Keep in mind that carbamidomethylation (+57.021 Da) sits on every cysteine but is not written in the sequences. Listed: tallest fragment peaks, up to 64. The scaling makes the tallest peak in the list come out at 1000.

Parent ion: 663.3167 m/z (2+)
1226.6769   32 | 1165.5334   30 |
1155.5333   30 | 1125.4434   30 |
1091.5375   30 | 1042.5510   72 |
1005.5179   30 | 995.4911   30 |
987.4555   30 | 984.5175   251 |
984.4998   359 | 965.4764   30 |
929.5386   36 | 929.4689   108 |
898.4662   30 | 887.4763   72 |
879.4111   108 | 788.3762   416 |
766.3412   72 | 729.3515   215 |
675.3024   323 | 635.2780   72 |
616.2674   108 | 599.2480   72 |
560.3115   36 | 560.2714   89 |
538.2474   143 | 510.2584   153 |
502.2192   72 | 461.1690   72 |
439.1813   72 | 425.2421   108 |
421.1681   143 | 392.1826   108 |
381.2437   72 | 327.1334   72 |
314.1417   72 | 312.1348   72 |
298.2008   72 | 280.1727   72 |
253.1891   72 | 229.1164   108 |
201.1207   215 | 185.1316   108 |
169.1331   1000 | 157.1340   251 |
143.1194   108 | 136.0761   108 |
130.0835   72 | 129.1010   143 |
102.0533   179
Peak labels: imm E (102.0533), y(1)-H2O (129.1010), imm Y (136.0761), internal-IDY (392.1826), b(4)-H2O (421.1681), b(4) (439.1813), b(5) (538.2474), y(4) (560.2714), y(5) (675.3024), y(6) (788.3762), y(8) (984.4998)
Proposed peptide: (pyro)-QTEPVIDYYSK, 99%
Modifications: cyclisation to pyroglutamate on the N-terminus
Chemical formula: C61H88N12O21
Intensity explained: 33%
Cleavages seen: 5 of 10
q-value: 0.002

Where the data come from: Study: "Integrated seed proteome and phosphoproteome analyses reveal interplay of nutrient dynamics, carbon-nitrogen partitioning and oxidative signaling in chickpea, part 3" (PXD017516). Source species: Cicer arietinum. Digestion of the proteins employed trypsin. Analysis was carried out on TripleTOF 6600.